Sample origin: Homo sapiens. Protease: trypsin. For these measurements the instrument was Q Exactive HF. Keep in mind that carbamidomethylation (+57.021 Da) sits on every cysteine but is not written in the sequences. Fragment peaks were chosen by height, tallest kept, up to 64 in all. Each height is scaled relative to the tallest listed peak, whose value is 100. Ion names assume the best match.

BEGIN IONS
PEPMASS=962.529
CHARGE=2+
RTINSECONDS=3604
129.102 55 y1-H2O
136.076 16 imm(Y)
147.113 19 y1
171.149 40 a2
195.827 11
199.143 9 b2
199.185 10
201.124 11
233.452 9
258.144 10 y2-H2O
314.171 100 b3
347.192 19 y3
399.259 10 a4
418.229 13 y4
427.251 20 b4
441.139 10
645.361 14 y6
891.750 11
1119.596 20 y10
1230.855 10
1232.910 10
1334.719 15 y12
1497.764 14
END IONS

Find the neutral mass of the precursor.
Mass (neutral) 1923.043 Da, computed as (m/z − 1.00728) × 2.

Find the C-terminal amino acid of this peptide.
Lysine [K].

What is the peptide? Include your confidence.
{"VVDIYSKFDVINLAAEK": "99%"}